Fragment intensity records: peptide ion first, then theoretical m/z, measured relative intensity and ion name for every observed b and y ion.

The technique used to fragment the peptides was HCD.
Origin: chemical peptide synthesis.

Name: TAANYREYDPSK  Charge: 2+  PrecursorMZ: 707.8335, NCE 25
[147.113, 9] [y1+]
[173.092, 4] [b2+]
[234.145, 6] [y2+]
[244.129, 2] [b3+]
[331.198, 100] [y3+]
[446.225, 3] [y4+]
[586.273, 1] [y9++]
[609.288, 2] [y5+]
[621.791, 6] [y10++]
[657.310, 2] [y11++]
[806.379, 3] [b7+]
[969.442, 3] [b8+]
[1084.469, 81] [b9+]
[1171.538, 1] [y9+]
[1181.522, 1] [b10+]
[1242.575, 2] [y10+]
[1268.554, 5] [b11+]

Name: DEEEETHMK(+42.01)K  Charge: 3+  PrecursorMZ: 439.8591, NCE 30
[147.113, 53] [y1+]
[245.077, 87] [b2+]
[293.163, 45] [y4++]
[317.218, 69] [y2+]
[343.686, 71] [y5++]
[374.119, 3] [b3+]
[448.259, 100] [y3+]
[472.729, 61] [y7++]
[537.250, 68] [y8++]
[585.318, 71] [y4+]
[601.772, 3] [y9++]
[686.365, 51] [y5+]
[815.408, 39] [y6+]
[944.451, 10] [y7+]

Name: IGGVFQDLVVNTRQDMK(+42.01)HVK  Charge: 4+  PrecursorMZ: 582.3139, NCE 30
[147.113, 6] [y1+]
[171.113, 8] [b2+]
[228.134, 7] [b3+]
[246.181, 2] [y2+]
[327.203, 12] [b4+]
[383.240, 5] [y3+]
[474.271, 10] [b5+]
[592.814, 6] [y9++]
[602.330, 2] [b6+]
[649.835, 42] [y10++]
[667.351, 2] [y16+++]
[684.386, 2] [y5+]
[699.370, 100] [y11++]
[700.374, 24] [y17+++]
[717.357, 34] [b7+]
[748.904, 91] [y12++]
[805.446, 25] [y13++]
[830.441, 12] [b8+]
[862.959, 41] [y14++]
[926.989, 10] [y15++]
[927.472, 16] [y7+]
[1000.523, 7] [y16++]

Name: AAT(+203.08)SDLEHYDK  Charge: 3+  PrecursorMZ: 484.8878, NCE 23
[143.081, 75] [b2+]
[147.113, 38] [y1+]
[262.140, 28] [y2+]
[425.203, 42] [y3+]
[460.211, 14] [y7++]
[503.727, 47] [y8++]
[691.305, 36] [y5+]
[804.389, 37] [y6+]
[919.416, 55] [y7+]
[1006.448, 100] [y8+]

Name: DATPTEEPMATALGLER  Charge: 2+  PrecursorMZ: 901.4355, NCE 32
[175.119, 4] [y1+]
[187.071, 7] [b2+]
[288.119, 4] [b3+]
[304.162, 2] [y2+]
[474.267, 7] [y4+]
[529.787, 6] [y10++]
[587.351, 4] [y5+]
[615.262, 1] [b6+]
[658.388, 7] [y6+]
[744.305, 1] [b7+]
[757.880, 15] [y14++]
[759.436, 10] [y7+]
[808.403, 2] [y15++]
[830.473, 8] [y8+]
[961.514, 5] [y9+]
[1058.566, 100] [y10+]
[1187.609, 22] [y11+]
[1316.651, 13] [y12+]
[1417.699, 8] [y13+]
[1514.752, 16] [y14+]

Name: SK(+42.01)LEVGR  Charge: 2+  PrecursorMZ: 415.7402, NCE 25
[175.119, 1] [y1+]
[232.140, 6] [y2+]
[258.145, 41] [b2+]
[331.209, 10] [y3+]
[371.229, 9] [b3+]
[372.224, 9] [y6++]
[460.251, 31] [y4+]
[500.271, 2] [b4+]
[573.336, 100] [y5+]
[743.441, 1] [y6+]